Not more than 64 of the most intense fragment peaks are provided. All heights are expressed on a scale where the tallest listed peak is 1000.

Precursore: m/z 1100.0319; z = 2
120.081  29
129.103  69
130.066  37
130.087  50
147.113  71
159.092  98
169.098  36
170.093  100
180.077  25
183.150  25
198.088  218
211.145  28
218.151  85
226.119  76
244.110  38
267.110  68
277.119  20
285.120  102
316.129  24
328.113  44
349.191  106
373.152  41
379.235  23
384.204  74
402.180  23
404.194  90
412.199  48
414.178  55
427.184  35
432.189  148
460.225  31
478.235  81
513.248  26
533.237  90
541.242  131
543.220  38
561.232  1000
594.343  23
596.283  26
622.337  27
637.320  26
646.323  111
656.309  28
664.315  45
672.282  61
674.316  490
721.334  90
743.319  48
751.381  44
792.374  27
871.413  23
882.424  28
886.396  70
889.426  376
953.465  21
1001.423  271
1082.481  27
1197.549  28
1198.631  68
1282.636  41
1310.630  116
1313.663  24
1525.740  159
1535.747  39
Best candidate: QS(-18.01)SFEIPDDVPLPAGWEMAK
Conf.: 70%
Other contenders: QSS(-18.01)FEIPDDVPLPAGWEMAK (prob. 10%); S(-18.01)QSFEIPDDVPLPAGWEMAK (prob. 5%)
Precursor neutral mass: 2198.049 Da
Annotated peaks, taking the likeliest candidate: Imm-F = 120.081; y_1-H2O = 129.103; y_1-NH3 = 130.087; y_1 = 147.113; Imm-W = 159.092; internal PA = 169.098; a_2 = 170.093; b_2-H2O = 180.077; internal IP-CO = 183.150; b_2 = 198.088; internal IP = 211.145; y_2 = 218.151; internal PAG = 226.119; internal GW = 244.110; b_3-H2O = 267.110; internal FE = 277.119; b_3 = 285.120; internal WE = 316.129; internal PDD = 328.113; y_3 = 349.191; internal GWE = 373.152; internal PLPA = 379.235; a_4 = 404.194; internal PAGW = 412.199; b_4-H2O = 414.178; internal PDDV = 427.184; b_4 = 432.189; y_4-H2O = 460.225; y_4 = 478.235; a_5 = 533.237; internal PAGWE = 541.242; b_5-H2O = 543.220; b_5 = 561.232; internal PLPAGW = 622.337; internal PDDVPL = 637.320; a_6 = 646.323; b_6-H2O = 656.309; y_5 = 664.315; internal PAGWEM = 672.282; b_6 = 674.316; y_6 = 721.334; y_7 = 792.374; y_8-H2O = 871.413; b_8 = 886.396; y_8 = 889.426; b_9 = 1001.423; b_10-H2O = 1082.481; b_11 = 1197.549; y_11 = 1198.631; a_12 = 1282.636; b_12 = 1310.630; y_12 = 1313.663; y_14 = 1525.740; b_15 = 1535.747

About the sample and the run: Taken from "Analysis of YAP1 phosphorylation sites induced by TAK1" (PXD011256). Taxonomy: Homo sapiens. Digest: trypsin. Run on LTQ Orbitrap Elite, fragmented with HCD.